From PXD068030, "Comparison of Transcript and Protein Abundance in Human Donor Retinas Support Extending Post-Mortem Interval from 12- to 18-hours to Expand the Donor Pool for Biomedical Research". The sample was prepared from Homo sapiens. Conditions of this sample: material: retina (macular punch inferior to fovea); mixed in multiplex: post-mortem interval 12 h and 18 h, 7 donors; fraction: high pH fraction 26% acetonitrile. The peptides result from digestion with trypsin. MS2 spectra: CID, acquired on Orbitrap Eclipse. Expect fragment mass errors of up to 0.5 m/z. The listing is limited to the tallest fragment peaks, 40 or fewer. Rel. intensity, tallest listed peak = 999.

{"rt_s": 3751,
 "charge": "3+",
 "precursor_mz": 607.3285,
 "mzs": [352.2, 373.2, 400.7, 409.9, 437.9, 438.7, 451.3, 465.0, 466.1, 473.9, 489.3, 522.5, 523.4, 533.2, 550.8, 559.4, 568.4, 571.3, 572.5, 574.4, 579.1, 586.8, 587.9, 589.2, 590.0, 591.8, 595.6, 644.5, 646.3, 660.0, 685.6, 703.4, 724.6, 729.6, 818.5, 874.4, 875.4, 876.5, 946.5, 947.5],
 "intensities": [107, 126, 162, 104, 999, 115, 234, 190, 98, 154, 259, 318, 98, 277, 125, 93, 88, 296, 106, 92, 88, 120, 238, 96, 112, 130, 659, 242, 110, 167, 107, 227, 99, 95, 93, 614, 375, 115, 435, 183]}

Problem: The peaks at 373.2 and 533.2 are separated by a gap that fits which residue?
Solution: gap=160.0; residue=cysteine (C) with carbamidomethylation; residue mass=160.0

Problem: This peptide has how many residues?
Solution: 13 residues in total.

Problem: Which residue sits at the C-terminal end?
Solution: That is arginine (R).

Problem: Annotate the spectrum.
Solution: y3 373.2 | y4 533.2 | y5 646.3 | y7 874.4 | y7(2+) 437.9 | y9(2+) 559.4 | b2 489.3 | b4 703.4 | b5 818.5 | b6 946.5 | b6(2+) 473.9 | b7(2+) 522.5 | b8(2+) 587.9 | b9(2+) 644.5 | b10(2+) 724.6 | a3 574.4 | y7 iso1 875.4 | b6 iso1 947.5

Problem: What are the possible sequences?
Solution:
  (tmtpro)-AILTDQPMIC(cam)TPR - 99%

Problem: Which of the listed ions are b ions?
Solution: b2, b4, b5, b6, b7, b8, b9 and b10.

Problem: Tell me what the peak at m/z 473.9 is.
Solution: m/z 473.9 is due to b6(2+), that is, the first 6 residues (AILTDQ), charge 2+.